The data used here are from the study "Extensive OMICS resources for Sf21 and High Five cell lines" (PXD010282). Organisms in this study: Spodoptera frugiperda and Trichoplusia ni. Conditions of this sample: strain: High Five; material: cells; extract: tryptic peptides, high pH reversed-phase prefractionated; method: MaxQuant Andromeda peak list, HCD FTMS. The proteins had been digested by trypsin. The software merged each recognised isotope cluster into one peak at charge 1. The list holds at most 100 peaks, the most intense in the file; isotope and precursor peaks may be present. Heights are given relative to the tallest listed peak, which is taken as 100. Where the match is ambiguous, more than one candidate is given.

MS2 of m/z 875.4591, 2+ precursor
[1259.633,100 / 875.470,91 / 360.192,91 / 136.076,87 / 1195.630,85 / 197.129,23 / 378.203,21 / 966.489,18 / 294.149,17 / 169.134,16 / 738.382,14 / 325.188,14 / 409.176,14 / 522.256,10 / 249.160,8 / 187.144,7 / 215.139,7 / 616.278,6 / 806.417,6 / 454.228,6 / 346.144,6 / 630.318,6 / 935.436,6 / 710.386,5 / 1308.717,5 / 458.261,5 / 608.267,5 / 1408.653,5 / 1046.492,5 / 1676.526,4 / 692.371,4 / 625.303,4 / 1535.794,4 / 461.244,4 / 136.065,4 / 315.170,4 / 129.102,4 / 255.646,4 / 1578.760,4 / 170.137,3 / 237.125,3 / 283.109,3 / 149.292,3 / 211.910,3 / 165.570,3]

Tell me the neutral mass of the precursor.
Taking the proton mass 1.00728 off the m/z and then multiplying by 2 gives 1748.904 Da.

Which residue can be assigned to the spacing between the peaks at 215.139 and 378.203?
The gap equals 163.064 and corresponds to tyrosine (Y), which has a residue mass of 163.063.

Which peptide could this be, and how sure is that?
{"ITYLPVQENGIIDM[+15.9949]K": "99%"}

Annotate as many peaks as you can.
y2 +M[+15.9949]K 294.149, y3 +D 409.176, y4 +I 522.256, y6 +GI 692.371, y7 +N 806.417, y8 +E 935.436, y11 +PVQ 1259.633, y11^2 630.318, y13 +YL 1535.794, b2 +IT 215.139, b3 +Y 378.203, y1-H2O 129.102, y4-CH4SO 458.261, y9-NH3 1046.492, y11-CH4SO 1195.630, y12-CH4SO 1308.717, b2-H2O 197.129, b3-H2O 360.192, a2 187.144, internal PVQ 325.188, internal PVQE 454.228, Imm-Y 136.076

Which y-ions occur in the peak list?
y2, y3, y4, y6, y7, y8, y11 and y13.

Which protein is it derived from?
cysteine desulfurase (LOC113493504, A0A7E5VG99, Trichoplusia ni), residues 172 to 186.

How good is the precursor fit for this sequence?
The m/z calculates to 875.4582, so the error is +1.0 ppm.

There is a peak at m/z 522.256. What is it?
The peak at m/z 522.256 is y4: the last 4 residues (IDMK), charge 1+.